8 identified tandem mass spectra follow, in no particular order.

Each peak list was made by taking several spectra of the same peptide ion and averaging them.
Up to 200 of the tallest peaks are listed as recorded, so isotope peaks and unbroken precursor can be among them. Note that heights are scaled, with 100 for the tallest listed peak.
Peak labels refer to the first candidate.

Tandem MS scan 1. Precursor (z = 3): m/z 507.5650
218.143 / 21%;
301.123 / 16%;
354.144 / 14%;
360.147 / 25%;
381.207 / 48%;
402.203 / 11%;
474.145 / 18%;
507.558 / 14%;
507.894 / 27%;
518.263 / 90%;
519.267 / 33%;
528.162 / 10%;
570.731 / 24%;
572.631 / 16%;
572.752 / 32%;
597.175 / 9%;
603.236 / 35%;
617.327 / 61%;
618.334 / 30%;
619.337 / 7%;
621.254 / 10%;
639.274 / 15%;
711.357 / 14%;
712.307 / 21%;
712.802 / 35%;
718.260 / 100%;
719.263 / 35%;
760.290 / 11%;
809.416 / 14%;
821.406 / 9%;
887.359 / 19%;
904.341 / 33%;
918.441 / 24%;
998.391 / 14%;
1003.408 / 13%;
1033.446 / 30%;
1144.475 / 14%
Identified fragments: 218.143: y2 +AK, 381.207: y3 +Y, 518.263: y4 +H, 617.327: y5 +V, 402.203: y6²⁺ +W, 918.441: y7 +D, 1033.446: y8 +D, 712.307: y11²⁺ +FDQ, 360.147: b3 +PFD, 603.236: b5 +QD, 718.260: b6 +D, 904.341: b7 +W, 1003.408: b8 +V, 570.731: b9²⁺ +H, 1144.475: y9-NH3, 572.752: y9-NH3²⁺, 507.558: prec³⁺, 301.123: int HY, 474.145: int DQDD, 519.267: y4 13C, 618.334: y5 13C, 619.337: y5 13C2, 712.802: y11²⁺ 13C, 719.263: b6 13C
Sequence: PFDQDDWVHYAK
Probability correct: 99%
Not ruled out: none
Monoisotopic mass: 1519.6732 Da | Organism: Zea mays | Order not shown by the fragments: F2-D3, A11-K12

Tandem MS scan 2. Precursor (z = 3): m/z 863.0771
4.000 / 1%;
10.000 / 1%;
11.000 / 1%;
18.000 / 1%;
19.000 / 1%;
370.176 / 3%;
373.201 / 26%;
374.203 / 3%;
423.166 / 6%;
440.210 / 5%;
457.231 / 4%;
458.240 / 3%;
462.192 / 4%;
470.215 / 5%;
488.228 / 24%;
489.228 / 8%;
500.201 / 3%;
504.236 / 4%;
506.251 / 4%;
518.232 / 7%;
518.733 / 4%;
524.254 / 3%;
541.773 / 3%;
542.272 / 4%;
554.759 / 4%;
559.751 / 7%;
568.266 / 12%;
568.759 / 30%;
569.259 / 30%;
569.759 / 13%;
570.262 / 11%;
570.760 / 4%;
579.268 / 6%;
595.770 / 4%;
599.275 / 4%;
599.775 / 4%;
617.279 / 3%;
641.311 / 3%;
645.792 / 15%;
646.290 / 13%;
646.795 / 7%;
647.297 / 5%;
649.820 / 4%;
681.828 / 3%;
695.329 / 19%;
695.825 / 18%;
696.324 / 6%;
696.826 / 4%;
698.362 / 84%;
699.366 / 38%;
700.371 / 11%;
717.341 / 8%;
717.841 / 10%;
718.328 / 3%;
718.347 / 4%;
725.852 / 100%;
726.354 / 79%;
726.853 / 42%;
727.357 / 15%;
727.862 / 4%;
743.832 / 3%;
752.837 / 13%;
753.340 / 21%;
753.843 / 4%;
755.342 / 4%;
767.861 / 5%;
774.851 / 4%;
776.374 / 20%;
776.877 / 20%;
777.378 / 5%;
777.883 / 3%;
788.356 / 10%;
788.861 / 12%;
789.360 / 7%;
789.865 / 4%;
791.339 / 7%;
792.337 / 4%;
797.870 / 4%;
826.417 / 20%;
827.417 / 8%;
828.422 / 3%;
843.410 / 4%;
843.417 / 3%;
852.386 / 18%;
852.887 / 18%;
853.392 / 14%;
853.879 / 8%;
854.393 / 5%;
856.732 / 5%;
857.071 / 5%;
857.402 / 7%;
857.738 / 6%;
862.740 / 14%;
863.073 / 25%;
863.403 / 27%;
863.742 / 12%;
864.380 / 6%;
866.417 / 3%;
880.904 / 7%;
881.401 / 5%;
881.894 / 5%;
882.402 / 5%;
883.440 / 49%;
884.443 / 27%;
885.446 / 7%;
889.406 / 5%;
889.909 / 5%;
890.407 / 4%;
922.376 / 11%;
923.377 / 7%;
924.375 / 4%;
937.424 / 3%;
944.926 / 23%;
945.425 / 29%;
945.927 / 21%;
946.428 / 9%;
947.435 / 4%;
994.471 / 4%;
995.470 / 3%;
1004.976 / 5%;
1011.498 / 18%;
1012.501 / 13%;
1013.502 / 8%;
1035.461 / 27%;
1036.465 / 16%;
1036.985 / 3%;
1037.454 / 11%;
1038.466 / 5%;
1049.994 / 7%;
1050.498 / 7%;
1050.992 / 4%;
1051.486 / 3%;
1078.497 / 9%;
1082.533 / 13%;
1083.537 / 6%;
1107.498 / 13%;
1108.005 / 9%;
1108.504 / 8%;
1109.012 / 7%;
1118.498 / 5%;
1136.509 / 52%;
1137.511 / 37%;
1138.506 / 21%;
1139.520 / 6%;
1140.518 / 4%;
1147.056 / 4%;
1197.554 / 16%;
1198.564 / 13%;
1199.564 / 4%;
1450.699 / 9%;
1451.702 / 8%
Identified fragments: 373.201: y3 +PEK, 488.228: y4 +D, 698.362: y6 +PI, 826.417: y7 +Q, 883.440: y8 +G, 542.272: y10²⁺ +AQ(+0.98), 599.775: y11²⁺ +D, 776.877: y15²⁺, 1004.976: y19²⁺, 1147.056: y21²⁺ +QR, 423.166: b3 +MYQ, 579.268: b4 +R, 791.339: b6 +PD, 922.376: b7 +M, 1035.461: b8 +I, 518.232: b8²⁺, 1136.509: b9 +T, 568.759: b9²⁺, 617.279: b10²⁺ +P, 645.792: b11²⁺ +G, 695.329: b12²⁺ +V, 752.837: b13²⁺ +D, 788.356: b14²⁺ +A, 470.215: y4-H2O, 866.417: y8-NH3, 994.471: y9-H2O, 717.341: y14-H2O²⁺, 717.841: y14-NH3²⁺, 767.861: y15-H2O²⁺, 1118.498: b9-H2O, 559.751: b9-H2O²⁺, 743.832: b13-H2O²⁺, 1108.504: a9, 863.073: prec³⁺, 440.210: int PGVDA, 374.203: y3 13C, 489.228: y4 13C, 518.733: b8²⁺ 13C, 569.259: b9²⁺ 13C, 569.759: b9²⁺ 13C2, 570.262: b9²⁺ 13C3, 646.290: b11²⁺ 13C, 646.795: b11²⁺ 13C2, 647.297: b11²⁺ 13C3, 695.825: b12²⁺ 13C, 696.324: b12²⁺ 13C2, 696.826: b12²⁺ 13C3, 699.366: y6 13C, 700.371: y6 13C2, 718.347: y14-NH3²⁺ 13C, 753.340: b13²⁺ 13C, 753.843: b13²⁺ 13C2, 777.378: y15²⁺ 13C, 777.883: y15²⁺ 13C2, 788.861: b14²⁺ 13C, 789.360: b14²⁺ 13C2, 789.865: b14²⁺ 13C3, 792.337: b6 13C, 827.417: y7 13C, 828.422: y7 13C2, 863.403: prec³⁺ 13C, 863.742: prec³⁺ 13C2, 884.443: y8 13C, 885.446: y8 13C2, 923.377: b7 13C, 924.375: b7 13C2, 995.470: y9-H2O 13C, 1036.465: b8 13C, 1037.454: b8 13C2, 1038.466: b8 13C3, 1137.511: b9 13C, 1138.506: b9 13C2, 1139.520: b9 13C3
Sequence: MYQRPDMITPGVDAQ(+0.98)GQPIDPEK
Probability correct: 98%
Not ruled out: none
Monoisotopic mass: 2586.2094 Da | Order not shown by the fragments: M1-Y2, P5-D6, P18-I19, P21-K23

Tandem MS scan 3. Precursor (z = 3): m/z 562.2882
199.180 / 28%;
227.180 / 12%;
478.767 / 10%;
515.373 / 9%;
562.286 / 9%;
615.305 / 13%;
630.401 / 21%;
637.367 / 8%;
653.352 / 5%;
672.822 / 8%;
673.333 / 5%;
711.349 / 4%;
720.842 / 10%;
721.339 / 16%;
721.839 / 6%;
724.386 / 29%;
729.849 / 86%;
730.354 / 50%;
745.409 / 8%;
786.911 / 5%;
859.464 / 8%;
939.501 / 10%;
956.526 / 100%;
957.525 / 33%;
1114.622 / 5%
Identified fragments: 515.373: y4, 630.401: y5 +D, 745.409: y6 +D, 859.464: y7 +N, 956.526: y8 +P, 478.767: y8²⁺, 1114.622: y10 +GT, 615.305: y11²⁺ +D, 672.822: y12²⁺ +D, 729.849: y13²⁺ +N, 227.180: b2 +LL, 939.501: y8-NH3, 720.842: y13-H2O²⁺, 721.339: y13-NH3²⁺, 711.349: b7-H2O, 199.180: a2, 562.286: prec³⁺, 673.333: y12²⁺ 13C, 721.839: y13-NH3²⁺ 13C, 730.354: y13²⁺ 13C, 957.525: y8 13C
Sequence: LLNDDGTPNDDVIRK
Probability correct: 99%
Not ruled out: none
Monoisotopic mass: 1683.8428 Da | Order not shown by the fragments: G6-T7, V12-K15

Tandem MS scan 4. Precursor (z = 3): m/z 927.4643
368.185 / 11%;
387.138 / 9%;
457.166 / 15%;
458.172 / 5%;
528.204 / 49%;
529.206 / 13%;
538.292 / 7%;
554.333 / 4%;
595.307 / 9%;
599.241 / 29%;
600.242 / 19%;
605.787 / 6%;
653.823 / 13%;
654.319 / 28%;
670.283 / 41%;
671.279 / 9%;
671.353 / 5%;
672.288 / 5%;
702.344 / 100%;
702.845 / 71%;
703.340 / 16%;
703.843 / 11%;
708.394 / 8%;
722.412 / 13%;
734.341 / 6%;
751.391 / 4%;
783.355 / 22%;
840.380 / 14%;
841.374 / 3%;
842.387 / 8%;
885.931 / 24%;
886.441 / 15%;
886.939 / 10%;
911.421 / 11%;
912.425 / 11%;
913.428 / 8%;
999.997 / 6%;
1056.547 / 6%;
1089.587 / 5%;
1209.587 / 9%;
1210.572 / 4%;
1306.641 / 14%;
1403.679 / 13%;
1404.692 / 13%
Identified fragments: 842.387: y8, 1209.587: y13, 653.823: y14²⁺ +P, 1403.679: y15 +P, 702.344: y15²⁺, 885.931: y20²⁺, 457.166: b4, 528.204: b5 +A, 599.241: b6 +A, 670.283: b7 +A, 783.355: b8 +L, 840.380: b9 +G, 911.421: b10 +A, 1306.641: b15, 368.185: int QAAP, 458.172: b4 13C, 529.206: b5 13C, 600.242: b6 13C, 671.279: b7 13C, 672.288: b7 13C2, 702.845: y15²⁺ 13C, 703.340: y15²⁺ 13C2, 703.843: y15²⁺ 13C3, 841.374: b9 13C, 886.441: y20²⁺ 13C, 886.939: y20²⁺ 13C2, 912.425: b10 13C, 913.428: b10 13C2, 1210.572: y13 13C, 1404.692: y15 13C
Sequence: (+42.01)-MDPAAAALGAVPAAGAPPPGAAAGDQQAAPR
Probability correct: 90%
Not ruled out: none
Monoisotopic mass: 2779.3712 Da | Order not shown by the fragments: M1-A4, P12-G15, P19-A23, G24-R31

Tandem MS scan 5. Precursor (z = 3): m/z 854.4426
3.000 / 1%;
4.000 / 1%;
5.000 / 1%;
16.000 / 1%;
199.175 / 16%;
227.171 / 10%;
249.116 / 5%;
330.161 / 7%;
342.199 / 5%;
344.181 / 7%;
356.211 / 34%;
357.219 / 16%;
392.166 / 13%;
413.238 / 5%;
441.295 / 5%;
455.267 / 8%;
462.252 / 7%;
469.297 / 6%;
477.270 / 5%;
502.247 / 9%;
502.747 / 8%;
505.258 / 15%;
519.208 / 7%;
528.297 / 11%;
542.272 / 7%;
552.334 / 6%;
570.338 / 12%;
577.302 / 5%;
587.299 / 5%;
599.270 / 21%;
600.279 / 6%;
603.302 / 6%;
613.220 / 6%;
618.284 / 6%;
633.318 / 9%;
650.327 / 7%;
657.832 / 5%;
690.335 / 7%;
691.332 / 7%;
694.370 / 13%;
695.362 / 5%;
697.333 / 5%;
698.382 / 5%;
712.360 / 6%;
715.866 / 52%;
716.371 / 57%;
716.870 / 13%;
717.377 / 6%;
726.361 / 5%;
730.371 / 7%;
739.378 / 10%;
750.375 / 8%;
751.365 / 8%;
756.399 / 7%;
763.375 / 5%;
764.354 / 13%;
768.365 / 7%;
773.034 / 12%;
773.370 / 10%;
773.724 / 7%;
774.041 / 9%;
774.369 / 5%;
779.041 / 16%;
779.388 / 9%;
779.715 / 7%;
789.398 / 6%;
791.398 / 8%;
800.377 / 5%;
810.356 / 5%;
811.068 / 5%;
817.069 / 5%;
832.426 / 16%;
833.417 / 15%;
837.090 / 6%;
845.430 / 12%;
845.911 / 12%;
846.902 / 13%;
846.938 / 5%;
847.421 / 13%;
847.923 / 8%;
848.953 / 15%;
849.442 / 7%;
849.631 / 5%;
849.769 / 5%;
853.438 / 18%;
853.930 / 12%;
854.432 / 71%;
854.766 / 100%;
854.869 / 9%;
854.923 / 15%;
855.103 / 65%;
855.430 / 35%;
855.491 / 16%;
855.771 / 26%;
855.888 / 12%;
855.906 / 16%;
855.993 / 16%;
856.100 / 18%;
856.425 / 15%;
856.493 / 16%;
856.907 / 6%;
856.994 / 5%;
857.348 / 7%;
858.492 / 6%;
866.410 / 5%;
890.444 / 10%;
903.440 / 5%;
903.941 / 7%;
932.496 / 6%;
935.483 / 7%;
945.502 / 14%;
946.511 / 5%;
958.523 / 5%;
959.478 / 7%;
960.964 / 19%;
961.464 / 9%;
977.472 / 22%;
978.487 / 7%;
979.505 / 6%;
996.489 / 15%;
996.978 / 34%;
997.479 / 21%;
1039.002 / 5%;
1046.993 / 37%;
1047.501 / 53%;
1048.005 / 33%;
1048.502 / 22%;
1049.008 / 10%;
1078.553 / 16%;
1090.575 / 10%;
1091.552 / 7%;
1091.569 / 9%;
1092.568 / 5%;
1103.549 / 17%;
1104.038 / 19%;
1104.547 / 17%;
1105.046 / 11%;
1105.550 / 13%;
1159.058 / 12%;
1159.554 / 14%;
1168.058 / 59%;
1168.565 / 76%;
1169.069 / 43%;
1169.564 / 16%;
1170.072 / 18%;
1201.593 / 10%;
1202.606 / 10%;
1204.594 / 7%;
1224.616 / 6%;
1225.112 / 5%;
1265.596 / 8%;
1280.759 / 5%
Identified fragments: 694.370: y6, 866.410: y8 +GD, 502.247: y9²⁺ +H, 846.902: y15²⁺, 903.440: y16²⁺ +I, 960.964: y17²⁺ +D, 996.489: y18²⁺ +A, 1046.993: y19²⁺ +T, 1103.549: y20²⁺ +I, 1168.058: y21²⁺ +E, 779.041: y21³⁺, 1224.616: y22²⁺ +I, 227.171: b2 +LI, 356.211: b3 +E, 469.297: b4 +I, 570.338: b5 +T, 756.399: b7 +AD, 344.181: y3-NH3, 791.398: y7-H2O, 764.354: y14-H2O²⁺, 1159.058: y21-H2O²⁺, 552.334: b5-H2O, 199.175: a2, 441.295: a4, 854.432: prec³⁺, 357.219: b3 13C, 502.747: y9²⁺ 13C, 695.362: y6 13C, 779.388: y21³⁺ 13C, 779.715: y21³⁺ 13C2, 854.766: prec³⁺ 13C, 855.103: prec³⁺ 13C2, 855.430: prec³⁺ 13C3, 903.941: y16²⁺ 13C, 961.464: y17²⁺ 13C, 996.978: y18²⁺ 13C, 997.479: y18²⁺ 13C2, 1047.501: y19²⁺ 13C, 1048.005: y19²⁺ 13C2, 1048.502: y19²⁺ 13C3, 1104.038: y20²⁺ 13C, 1104.547: y20²⁺ 13C2, 1105.046: y20²⁺ 13C3, 1159.554: y21-H2O²⁺ 13C, 1168.565: y21²⁺ 13C, 1169.069: y21²⁺ 13C2, 1169.564: y21²⁺ 13C3, 1225.112: y22²⁺ 13C
Sequence: LIEITADIFGIKDEHGDGYLVDK
Probability correct: 99%
Not ruled out: none
Monoisotopic mass: 2560.3061 Da | Order not shown by the fragments: F9-E14, G16-D17, G18-K23

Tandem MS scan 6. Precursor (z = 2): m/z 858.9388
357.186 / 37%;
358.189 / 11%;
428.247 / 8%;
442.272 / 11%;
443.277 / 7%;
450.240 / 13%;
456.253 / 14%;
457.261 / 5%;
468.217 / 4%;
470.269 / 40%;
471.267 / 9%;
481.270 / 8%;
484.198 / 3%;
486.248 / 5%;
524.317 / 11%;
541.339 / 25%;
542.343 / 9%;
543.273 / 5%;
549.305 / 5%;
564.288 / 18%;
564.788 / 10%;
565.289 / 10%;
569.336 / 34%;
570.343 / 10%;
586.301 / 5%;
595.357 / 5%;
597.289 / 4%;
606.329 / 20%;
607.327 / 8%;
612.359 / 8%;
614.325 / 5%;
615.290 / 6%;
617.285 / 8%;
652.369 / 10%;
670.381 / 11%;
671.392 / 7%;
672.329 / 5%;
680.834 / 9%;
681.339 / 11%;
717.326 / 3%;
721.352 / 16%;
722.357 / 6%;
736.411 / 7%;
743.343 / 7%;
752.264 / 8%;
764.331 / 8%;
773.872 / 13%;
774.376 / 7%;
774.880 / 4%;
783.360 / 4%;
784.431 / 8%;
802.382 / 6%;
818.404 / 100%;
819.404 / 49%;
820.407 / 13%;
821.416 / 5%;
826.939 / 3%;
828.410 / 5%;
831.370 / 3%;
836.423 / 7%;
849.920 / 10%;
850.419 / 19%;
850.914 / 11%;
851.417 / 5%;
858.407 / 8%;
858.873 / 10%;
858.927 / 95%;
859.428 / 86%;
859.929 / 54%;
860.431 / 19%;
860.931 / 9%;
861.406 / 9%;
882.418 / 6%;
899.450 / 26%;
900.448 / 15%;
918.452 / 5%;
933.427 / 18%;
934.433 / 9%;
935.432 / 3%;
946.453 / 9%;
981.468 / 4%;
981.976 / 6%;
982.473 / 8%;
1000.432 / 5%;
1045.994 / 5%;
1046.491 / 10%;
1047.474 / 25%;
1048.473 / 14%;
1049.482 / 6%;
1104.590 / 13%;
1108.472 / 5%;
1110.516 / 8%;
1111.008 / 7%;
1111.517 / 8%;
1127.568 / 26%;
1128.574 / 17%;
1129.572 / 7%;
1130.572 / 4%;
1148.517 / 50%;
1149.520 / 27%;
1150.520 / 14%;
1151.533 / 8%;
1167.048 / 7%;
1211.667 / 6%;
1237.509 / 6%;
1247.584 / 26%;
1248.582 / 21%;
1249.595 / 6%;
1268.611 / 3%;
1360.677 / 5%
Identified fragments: 450.240: y3 +FQR, 549.305: y4 +V, 606.329: y5 +G, 721.352: y6 +N(+0.98), 818.404: y7 +P, 933.427: y8 +D, 1047.474: y9 +N, 1148.517: y10 +T, 1247.584: y11 +V, 1360.677: y12 +I, 680.834: y12²⁺, 773.872: y13²⁺ +W, 802.382: y14²⁺ +G, 357.186: b3 +LGW, 470.269: b4 +I, 569.336: b5 +V, 670.381: b6 +T, 784.431: b7 +N, 899.450: b8 +D, 615.290: y11-H2O²⁺, 672.329: y12-NH3²⁺, 652.369: b6-H2O, 882.418: b8-NH3, 442.272: a4, 541.339: a5, 849.920: prec-H2O²⁺, 850.419: prec-NH3²⁺, 858.927: prec²⁺, 428.247: int IVTN, 456.253: int GWIV, 358.189: b3 13C, 443.277: a4 13C, 457.261: int GWIV 13C, 471.267: b4 13C, 542.343: a5 13C, 570.343: b5 13C, 607.327: y5 13C, 671.392: b6 13C, 681.339: y12²⁺ 13C, 722.357: y6 13C, 774.376: y13²⁺ 13C, 774.880: y13²⁺ 13C2, 819.404: y7 13C, 820.407: y7 13C2, 821.416: y7 13C3, 850.914: prec-NH3²⁺ 13C, 851.417: prec-NH3²⁺ 13C2, 859.428: prec²⁺ 13C, 859.929: prec²⁺ 13C2, 860.431: prec²⁺ 13C3, 900.448: b8 13C, 934.433: y8 13C, 935.432: y8 13C2, 1048.473: y9 13C, 1049.482: y9 13C2, 1149.520: y10 13C, 1150.520: y10 13C2, 1151.533: y10 13C3, 1248.582: y11 13C, 1249.595: y11 13C2
Sequence: LGWIVTNDPN(+0.98)GVFQR
Probability correct: 99%
Not ruled out: none
Monoisotopic mass: 1715.8631 Da | Order not shown by the fragments: F13-R15

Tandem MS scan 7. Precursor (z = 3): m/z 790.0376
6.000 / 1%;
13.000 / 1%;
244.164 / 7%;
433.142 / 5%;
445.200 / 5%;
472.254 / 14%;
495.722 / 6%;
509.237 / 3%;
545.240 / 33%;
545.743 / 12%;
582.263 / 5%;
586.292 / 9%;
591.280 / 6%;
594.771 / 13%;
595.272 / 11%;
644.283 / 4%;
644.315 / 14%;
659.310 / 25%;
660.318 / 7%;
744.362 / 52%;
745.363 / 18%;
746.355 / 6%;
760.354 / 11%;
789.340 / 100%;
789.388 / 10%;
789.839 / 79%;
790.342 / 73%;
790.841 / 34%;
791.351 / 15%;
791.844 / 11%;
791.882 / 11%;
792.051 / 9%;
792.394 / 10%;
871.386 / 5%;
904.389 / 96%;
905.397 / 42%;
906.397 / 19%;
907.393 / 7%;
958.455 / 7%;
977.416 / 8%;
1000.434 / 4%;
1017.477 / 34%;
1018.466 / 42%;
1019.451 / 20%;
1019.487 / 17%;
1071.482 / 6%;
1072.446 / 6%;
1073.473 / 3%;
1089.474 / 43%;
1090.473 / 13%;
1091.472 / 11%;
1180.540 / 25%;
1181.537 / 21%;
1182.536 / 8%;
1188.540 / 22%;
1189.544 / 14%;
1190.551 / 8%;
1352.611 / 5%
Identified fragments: 244.164: y2 +PK, 472.254: y4 +PM, 586.292: y5 +N, 744.362: y7 +TG, 904.389: y8 +C(+57.02), 1017.477: y9 +L, 509.237: y9²⁺, 1180.540: y10 +Y, 746.355: y20³⁺, 659.310: b6, 760.354: b7 +T, 1089.474: b10 +EEA, 1188.540: b11 +V, 582.263: y10-NH3²⁺, 871.386: b8-H2O, 1000.434: b9-H2O, 1071.482: b10-H2O, 1072.446: b10-NH3, 433.142: int C(+57.02)TGN, 660.318: b6 13C, 745.363: y7 13C, 905.397: y8 13C, 906.397: y8 13C2, 907.393: y8 13C3, 1018.466: y9 13C, 1019.487: y9 13C2, 1090.473: b10 13C, 1091.472: b10 13C2, 1181.537: y10 13C, 1182.536: y10 13C2, 1189.544: b11 13C, 1190.551: b11 13C2
Sequence: MASQQITEEAVYLC(+57.02)TGNPMPK
Probability correct: 99%
Not ruled out: none
Monoisotopic mass: 2367.0909 Da | Order not shown by the fragments: A2-I6, E8-A10, T15-G16, P18-M19, P20-K21

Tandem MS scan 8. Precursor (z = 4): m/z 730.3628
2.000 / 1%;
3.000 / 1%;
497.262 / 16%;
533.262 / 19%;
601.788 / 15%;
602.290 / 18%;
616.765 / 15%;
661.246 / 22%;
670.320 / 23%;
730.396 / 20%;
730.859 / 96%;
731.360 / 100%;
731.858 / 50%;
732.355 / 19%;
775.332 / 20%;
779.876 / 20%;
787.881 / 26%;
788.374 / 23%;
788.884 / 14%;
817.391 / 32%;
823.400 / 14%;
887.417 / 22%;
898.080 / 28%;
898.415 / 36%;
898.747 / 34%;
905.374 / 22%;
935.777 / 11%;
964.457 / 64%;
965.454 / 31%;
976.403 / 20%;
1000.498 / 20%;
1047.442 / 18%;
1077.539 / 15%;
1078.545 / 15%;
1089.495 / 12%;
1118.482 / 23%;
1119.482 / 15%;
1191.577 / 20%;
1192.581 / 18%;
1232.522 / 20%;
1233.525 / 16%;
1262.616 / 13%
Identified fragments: 533.262: y4, 670.320: y5 +H, 817.391: y6 +F, 964.457: y7 +F, 1077.539: y8 +I, 1191.577: y9 +N, 1262.616: y10 +A, 787.881: y13²⁺ +NPT, 823.400: y14²⁺ +A, 898.080: y24³⁺, 935.777: y25³⁺ +L, 887.417: b8, 1000.498: b9 +I, 601.788: b11²⁺ +MA, 497.262: int PTANI, 602.290: b11²⁺ 13C, 788.374: y13²⁺ 13C, 788.884: y13²⁺ 13C2, 898.415: y24³⁺ 13C, 898.747: y24³⁺ 13C2, 965.454: y7 13C, 1078.545: y8 13C, 1192.581: y9 13C
Sequence: LLYDSAHSIMAAANPTANIFFHEAWK
Probability correct: 99%
Not ruled out: none
Monoisotopic mass: 2917.4221 Da | Order not shown by the fragments: Y3-S8, M10-A11, N14-T16, E23-K26

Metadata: The sample derives from Zea mays. Fragmentation technique: CID.